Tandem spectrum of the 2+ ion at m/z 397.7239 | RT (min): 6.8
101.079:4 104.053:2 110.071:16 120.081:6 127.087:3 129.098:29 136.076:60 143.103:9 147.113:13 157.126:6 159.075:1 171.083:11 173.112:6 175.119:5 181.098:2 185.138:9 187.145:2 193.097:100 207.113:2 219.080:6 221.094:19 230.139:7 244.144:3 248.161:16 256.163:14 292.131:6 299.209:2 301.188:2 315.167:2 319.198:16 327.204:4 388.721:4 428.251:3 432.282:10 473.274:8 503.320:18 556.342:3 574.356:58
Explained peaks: 136.08 [immonium Y], 147.11 [y1], 193.10 [a2], 221.09 [b2], 248.16 [y2], 292.13 [b3], 301.19 [y3-H2O], 319.20 [y3], 327.20 [int AALA], 388.72 [prec-H2O++], 432.28 [y4], 503.32 [y5], 556.34 [y6-H2O], 574.36 [y6]
Candidate: GYAALATK (near certain, 99%)
Modifications: none | Calculated mass: 793.4334 Da | Intensity explained: 68% | Bonds covered: 6 of 7 | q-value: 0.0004 | Precursor neutral mass: 793.433 Da | Stretches of unproven order: G1-Y2

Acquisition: Proteins were proteolysed with trypsin.